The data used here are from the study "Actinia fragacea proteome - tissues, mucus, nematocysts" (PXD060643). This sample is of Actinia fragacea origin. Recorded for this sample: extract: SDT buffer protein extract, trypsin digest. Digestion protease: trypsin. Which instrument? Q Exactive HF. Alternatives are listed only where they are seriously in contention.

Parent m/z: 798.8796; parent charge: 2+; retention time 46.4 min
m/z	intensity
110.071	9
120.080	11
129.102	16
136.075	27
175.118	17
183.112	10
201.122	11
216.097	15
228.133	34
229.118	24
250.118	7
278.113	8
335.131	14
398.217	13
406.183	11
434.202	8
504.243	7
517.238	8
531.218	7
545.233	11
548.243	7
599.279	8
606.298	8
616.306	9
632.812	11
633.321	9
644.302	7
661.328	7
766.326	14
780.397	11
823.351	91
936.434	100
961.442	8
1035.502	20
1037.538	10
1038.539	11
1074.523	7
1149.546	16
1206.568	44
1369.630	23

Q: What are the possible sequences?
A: INYGNVLGC(cam)TVAC(cam)R
Reliability: probable
Competing matches: nothing close

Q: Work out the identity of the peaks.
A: 136.075 is imm. Y, 175.118 is y1, 183.112 is internal TV-H2O, 201.122 is internal TV, 228.133 is b2, 250.118 is internal NY-CO, 278.113 is internal NY, 335.131 is internal NYG, 406.183 is y3, 434.202 is internal YGNV, 545.233 is b5-NH3, 606.298 is y5, 644.302 is b6-NH3, 661.328 is b6, 766.326 is y6, 823.351 is y7, 936.434 is y8, 1035.502 is y9, 1149.546 is y10, 1206.568 is y11, 1369.630 is y12

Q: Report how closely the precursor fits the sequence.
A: The calculated value is m/z 798.8847, and the resulting error is -6.4 ppm.

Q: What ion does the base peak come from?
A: The peak at m/z 936.434 belongs to y8, i.e. the last 8 residues (LGCTVACR), charge 1+.

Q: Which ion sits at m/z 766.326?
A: The peak at m/z 766.326 is the ion y6, which here means the last 6 residues (CTVACR), charge 1+.

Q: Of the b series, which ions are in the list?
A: b2 and b6.